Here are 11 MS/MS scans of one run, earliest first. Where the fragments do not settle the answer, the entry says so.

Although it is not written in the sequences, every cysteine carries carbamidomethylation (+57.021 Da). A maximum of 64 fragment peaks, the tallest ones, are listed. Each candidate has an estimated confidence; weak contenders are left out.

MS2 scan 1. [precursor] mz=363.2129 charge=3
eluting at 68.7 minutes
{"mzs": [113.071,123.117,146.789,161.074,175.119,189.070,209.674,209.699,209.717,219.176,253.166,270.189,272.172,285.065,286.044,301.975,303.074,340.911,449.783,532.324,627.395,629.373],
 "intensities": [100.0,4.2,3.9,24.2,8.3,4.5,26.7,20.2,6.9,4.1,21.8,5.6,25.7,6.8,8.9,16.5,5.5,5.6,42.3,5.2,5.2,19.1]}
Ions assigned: -
Potential peptides: not identified

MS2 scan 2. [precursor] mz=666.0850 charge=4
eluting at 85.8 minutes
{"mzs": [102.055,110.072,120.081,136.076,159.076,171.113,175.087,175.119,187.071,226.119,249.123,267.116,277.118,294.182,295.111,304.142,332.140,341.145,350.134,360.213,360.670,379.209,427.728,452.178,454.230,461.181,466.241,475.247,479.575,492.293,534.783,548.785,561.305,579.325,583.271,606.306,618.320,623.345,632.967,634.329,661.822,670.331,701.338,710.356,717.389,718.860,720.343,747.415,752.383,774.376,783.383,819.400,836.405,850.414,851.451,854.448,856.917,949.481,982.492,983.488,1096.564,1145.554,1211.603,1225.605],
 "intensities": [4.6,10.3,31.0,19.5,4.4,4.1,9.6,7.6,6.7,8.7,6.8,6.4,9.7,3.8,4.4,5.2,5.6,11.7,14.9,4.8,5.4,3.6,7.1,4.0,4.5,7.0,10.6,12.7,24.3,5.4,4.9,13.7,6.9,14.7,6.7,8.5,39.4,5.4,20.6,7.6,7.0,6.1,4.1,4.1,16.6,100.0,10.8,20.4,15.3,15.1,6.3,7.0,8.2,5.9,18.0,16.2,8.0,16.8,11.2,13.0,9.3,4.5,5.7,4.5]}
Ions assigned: -
Potential peptides: unassigned
Some peaks fit a peptide that may have been co-isolated: GEYMVESLEFK/2 at m/z 666.31, with b2 187.071, y2 294.182, b3 350.134, y6 752.383, y7 851.451, y8 982.492, y9 1145.554

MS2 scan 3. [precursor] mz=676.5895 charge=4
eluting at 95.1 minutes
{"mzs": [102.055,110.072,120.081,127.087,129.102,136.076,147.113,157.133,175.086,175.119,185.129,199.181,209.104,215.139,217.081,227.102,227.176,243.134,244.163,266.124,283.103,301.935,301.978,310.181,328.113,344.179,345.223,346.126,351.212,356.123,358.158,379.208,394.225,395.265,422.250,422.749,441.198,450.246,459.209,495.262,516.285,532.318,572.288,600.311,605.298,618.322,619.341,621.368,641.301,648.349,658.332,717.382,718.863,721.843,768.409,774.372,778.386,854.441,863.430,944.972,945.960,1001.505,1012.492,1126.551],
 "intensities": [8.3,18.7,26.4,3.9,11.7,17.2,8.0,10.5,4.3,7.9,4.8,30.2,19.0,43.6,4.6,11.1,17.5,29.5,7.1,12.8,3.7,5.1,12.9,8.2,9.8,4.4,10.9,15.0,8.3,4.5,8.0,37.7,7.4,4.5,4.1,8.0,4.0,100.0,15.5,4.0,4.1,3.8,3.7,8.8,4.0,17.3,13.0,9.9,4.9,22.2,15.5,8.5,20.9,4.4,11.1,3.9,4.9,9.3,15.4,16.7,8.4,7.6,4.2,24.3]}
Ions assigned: -
Potential peptides: unidentified

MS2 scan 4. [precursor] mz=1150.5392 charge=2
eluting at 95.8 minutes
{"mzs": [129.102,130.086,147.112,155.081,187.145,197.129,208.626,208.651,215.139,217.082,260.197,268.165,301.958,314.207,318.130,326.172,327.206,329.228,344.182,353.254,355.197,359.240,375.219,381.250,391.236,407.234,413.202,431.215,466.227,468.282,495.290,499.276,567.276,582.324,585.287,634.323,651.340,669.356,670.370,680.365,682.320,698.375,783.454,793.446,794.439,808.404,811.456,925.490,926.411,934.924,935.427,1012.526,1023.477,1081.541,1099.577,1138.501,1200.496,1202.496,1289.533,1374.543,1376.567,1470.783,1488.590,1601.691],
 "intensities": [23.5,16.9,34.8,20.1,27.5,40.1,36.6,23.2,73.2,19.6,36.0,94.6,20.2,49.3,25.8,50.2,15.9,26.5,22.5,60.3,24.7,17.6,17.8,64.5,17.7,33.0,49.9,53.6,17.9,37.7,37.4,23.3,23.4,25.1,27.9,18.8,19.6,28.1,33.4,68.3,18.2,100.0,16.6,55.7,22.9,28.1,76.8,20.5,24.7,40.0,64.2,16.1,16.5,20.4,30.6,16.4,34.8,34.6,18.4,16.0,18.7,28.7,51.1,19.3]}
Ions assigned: -
Potential peptides: unknown

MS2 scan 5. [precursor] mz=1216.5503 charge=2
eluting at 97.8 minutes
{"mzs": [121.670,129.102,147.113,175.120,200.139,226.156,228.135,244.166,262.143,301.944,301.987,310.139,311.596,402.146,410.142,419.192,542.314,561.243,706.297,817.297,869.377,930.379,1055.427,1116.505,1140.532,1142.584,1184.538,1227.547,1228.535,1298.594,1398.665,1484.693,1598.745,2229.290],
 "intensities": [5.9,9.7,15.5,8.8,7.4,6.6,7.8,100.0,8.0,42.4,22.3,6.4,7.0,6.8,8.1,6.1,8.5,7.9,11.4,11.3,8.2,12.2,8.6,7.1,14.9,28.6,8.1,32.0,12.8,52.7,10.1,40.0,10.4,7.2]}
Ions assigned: -
Potential peptides: not identified

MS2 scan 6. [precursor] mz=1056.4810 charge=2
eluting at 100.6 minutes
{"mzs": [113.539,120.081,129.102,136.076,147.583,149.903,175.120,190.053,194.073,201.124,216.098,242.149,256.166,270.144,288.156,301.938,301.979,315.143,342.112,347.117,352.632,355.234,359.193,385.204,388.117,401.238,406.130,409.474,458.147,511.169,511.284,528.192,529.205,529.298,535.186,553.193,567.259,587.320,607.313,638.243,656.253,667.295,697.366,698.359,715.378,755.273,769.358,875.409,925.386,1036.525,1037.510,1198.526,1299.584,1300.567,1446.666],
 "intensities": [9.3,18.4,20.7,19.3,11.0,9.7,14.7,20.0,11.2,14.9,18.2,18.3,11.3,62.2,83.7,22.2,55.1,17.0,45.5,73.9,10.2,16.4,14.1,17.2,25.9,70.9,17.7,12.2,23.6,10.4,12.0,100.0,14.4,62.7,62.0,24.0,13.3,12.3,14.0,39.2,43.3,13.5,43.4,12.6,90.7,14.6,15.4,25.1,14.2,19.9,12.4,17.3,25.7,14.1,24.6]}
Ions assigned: -
Potential peptides: none found

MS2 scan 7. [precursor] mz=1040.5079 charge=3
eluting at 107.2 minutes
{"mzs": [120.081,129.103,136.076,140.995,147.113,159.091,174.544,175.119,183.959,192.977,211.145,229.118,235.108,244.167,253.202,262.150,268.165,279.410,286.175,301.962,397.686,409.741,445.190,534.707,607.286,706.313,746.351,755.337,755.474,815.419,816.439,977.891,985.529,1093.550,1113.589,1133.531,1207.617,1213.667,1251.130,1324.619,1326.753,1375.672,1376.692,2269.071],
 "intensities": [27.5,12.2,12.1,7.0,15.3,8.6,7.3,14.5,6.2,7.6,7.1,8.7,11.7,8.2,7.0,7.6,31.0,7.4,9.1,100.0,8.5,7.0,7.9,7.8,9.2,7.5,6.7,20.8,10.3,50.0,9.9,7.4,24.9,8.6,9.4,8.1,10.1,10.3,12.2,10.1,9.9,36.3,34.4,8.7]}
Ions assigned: -
Potential peptides: no peptide assigned

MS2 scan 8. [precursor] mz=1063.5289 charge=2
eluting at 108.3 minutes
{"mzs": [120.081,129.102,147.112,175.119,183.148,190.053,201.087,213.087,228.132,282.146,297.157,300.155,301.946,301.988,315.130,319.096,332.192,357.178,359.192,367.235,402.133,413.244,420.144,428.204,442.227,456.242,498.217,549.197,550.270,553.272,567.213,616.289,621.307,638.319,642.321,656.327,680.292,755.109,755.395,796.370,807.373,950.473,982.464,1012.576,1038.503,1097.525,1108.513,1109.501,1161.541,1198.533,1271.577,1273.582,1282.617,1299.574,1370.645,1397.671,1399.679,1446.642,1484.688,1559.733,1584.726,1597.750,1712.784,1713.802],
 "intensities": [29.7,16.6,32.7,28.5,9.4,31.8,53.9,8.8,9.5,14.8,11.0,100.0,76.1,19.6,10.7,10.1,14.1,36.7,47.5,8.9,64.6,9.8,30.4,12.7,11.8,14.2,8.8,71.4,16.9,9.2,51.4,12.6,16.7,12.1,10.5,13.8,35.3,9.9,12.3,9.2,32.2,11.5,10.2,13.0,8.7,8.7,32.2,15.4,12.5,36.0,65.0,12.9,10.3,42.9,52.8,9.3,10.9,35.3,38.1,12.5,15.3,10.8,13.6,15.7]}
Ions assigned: -
Potential peptides: no peptide assigned
Some peaks fit a peptide that may have been co-isolated: EAVIGADVVYSDVWASMGQK/2 at m/z 1063.01, with y1 147.112, b2 201.087, b3 300.155, y3 332.192, y6 621.307, b7 656.327, b8 755.395, y10 1108.513, y11 1271.577, y12 1370.645

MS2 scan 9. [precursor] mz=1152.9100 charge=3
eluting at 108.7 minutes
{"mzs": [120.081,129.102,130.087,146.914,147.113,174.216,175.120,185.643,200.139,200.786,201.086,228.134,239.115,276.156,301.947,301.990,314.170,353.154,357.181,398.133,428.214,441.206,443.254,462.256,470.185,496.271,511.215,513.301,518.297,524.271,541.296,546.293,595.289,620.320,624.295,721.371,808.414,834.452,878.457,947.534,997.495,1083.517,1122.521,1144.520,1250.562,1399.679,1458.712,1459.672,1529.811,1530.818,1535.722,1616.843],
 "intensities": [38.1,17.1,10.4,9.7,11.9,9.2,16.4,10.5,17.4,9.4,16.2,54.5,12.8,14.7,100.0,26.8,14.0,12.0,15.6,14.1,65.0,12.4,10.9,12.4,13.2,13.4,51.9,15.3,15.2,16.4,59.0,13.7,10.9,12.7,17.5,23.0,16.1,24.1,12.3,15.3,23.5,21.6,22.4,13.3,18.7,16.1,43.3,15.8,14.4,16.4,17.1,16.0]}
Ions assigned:
ion	m/z
y1 +K	147.113
y2 +E	276.156
y4 +SV	462.256
y6 +GT	620.320
y7 +T	721.371
y8 +L	834.452
y9 +I	947.534
y14	1529.811
y15 +S	1616.843
b5	546.293
b9	1083.517
y1-18	129.102
y1-17	130.087
a5	518.297
internal PQTN	441.206
internal PDEQ	470.185
imm F	120.081
y14 M+1	1530.818
Potential peptides:
* VFEGLPNYYPQTNVAFSPDEQIILTGTSVEK: 90%

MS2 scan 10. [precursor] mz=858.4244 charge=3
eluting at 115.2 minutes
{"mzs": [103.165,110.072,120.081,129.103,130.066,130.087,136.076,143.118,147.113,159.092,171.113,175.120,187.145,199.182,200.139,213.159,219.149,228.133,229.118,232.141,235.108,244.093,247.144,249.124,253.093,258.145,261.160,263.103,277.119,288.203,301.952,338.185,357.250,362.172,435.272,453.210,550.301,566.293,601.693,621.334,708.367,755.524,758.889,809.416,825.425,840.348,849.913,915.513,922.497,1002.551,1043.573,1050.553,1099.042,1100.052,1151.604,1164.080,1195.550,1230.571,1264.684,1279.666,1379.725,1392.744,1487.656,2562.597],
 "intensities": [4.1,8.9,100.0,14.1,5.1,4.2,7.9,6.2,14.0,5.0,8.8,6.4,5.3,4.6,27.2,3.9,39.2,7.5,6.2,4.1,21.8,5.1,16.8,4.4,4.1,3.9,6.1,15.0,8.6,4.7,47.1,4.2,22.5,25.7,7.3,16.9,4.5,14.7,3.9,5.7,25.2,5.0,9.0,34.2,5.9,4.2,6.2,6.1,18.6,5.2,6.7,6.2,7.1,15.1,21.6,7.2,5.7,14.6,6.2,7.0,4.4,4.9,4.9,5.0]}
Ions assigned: -
Potential peptides: no reliable match

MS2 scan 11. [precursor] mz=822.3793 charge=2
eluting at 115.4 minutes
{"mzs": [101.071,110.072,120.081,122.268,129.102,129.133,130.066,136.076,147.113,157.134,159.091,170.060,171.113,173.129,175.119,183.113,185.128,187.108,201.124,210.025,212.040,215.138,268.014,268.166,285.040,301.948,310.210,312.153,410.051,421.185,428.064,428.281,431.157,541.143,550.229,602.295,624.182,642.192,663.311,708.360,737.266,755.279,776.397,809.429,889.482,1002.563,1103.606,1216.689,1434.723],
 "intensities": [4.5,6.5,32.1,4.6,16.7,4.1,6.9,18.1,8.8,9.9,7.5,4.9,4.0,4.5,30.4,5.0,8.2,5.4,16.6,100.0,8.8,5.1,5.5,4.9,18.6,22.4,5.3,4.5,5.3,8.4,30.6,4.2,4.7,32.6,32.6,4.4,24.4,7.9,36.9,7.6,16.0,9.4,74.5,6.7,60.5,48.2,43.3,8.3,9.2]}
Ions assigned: -
Potential peptides: unidentified

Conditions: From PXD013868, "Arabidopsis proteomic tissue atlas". The sample material stems from Arabidopsis thaliana. Experimental condition: strain: Columbia-0; genotype: wild type. The proteins had been digested by trypsin. MS instrument: Q Exactive HF | fragmentation: HCD.